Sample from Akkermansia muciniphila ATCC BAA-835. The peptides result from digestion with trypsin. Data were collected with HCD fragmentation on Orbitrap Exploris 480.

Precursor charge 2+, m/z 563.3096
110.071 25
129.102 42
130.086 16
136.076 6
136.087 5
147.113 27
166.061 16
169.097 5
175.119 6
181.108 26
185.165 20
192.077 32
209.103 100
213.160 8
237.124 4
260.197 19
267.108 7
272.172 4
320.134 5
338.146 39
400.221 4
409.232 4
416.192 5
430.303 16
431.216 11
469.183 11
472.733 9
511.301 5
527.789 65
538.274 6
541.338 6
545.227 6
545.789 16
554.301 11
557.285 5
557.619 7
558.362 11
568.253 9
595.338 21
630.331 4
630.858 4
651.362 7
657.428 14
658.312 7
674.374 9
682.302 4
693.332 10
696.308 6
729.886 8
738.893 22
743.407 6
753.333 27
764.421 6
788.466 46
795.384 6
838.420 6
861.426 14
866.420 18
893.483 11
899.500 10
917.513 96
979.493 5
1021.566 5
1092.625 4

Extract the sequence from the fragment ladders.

Precursor neutral mass is 1124.605 Da (m/z 563.3096, charge state 2+).

y series, C-terminal residue first, counted from water plus a proton (19.018):
y1 147.113: +128.095 = K
y2 260.197: +113.084 = L/I
y4 430.303: +170.106 = possibly A + V, or G + L/I (order not shown)
y5 558.362: +128.059 = Q
y6 657.428: +99.066 = V
y7 788.466: +131.038 = M
y8 917.513: +129.047 = E
From: last y ion; to: whole peptide (MH+); difference: 208.10 = possibly A + H (order not shown)

The b series goes from the N-terminus, and its starting value is a proton (1.007):
b2 209.103: +208.096 = possibly A + H (order not shown)
b3 338.146: +129.043 = E
b4 469.183: +131.037 = M
b5 568.253: +99.070 = V
b6 696.308: +128.055 = Q
b7 753.333: +57.025 = G
b8 866.420: +113.087 = L/I
b9 979.493: +113.073 = L/I
The gap from the last b ion to the whole peptide (MH+, less water) is 128.11, which corresponds to K

Putting the steps together: (208.096 Da)EMVQGLLK. This is not a full sequence. I and L are not distinguished.

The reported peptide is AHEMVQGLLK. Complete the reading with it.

208.096 = AH (calculated 208.096)
Whole peptide: calculated 1124.601 Da, measured 1124.605.

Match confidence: 0.99
Ion assignments: b(2) (209.10), y(8) (917.51), y(9)++ (527.79), y(7) (788.47), y(1)-H2O (129.10), b(3) (338.15), b(7) (753.33), y(1) (147.11), a(2) (181.11), immonium H (110.07), y(2) (260.20), b(8) (866.42), y(4) (430.30), y(1)-NH3 (130.09), y(6) (657.43), y(5) (558.36), parent-H2O++ (554.30), b(4) (469.18), y(8)-H2O (899.50), b(5) (568.25), HE internal (267.11), y(5)-NH3 (541.34), a(8) (838.42), b(6) (696.31), b(3)-H2O (320.13), b(9) (979.49), MVQG internal (416.19)